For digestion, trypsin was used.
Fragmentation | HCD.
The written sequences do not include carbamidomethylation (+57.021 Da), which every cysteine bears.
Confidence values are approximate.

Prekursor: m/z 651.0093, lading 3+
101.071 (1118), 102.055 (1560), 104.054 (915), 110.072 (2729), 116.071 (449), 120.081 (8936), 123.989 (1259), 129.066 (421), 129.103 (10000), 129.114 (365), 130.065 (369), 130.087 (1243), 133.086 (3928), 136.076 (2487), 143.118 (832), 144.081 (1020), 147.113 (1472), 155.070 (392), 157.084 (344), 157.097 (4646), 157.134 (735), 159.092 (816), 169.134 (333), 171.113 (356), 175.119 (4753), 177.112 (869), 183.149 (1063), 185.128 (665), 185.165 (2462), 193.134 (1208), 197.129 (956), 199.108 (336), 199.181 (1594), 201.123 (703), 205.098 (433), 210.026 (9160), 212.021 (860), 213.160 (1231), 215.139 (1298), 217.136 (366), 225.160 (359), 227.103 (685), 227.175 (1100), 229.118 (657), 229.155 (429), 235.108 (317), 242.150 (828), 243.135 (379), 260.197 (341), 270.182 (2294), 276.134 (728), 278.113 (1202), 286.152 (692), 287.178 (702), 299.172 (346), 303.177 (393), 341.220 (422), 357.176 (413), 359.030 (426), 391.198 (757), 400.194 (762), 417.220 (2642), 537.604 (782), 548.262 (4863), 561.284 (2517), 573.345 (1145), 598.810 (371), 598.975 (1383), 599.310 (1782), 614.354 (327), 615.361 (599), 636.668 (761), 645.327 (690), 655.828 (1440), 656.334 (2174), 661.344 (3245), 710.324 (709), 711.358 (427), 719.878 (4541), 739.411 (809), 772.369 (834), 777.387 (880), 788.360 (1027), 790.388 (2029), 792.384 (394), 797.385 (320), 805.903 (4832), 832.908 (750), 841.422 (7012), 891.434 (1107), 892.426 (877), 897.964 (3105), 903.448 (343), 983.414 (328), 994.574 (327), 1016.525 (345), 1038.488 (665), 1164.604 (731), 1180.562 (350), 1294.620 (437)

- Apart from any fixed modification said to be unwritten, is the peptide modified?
  Yes, the following: carbamylation on the N-terminus.

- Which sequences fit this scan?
  [Carbamyl]-ILAGDKNYITMDELRR
Chance of being right: 99%

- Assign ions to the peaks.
  175.119 y1 | 573.345 y4 | 287.178 y4²⁺ | 598.810 y9²⁺ | 655.828 y10²⁺ | 719.878 y11²⁺ | 777.387 y12²⁺ | 805.903 y13²⁺ | 537.604 y13³⁺ | 841.422 y14²⁺ | 561.284 y14³⁺ | 897.964 y15²⁺ | 598.975 y15³⁺ | 157.097 b1 | 270.182 b2 | 341.220 b3 | 1016.525 y8-NH3 | 711.358 y11-NH3²⁺ | 797.385 y13-NH3²⁺ | 832.908 y14-NH3²⁺ | 129.103 a1 | 645.327 prec-NH3³⁺ | 242.150 int. LAG | 357.176 int. LAGD | 391.198 int. NYI | 102.055 imm E | 104.054 imm M | 129.114 imm R | 136.076 imm Y | 599.310 y15³⁺+i | 656.334 y10²⁺+i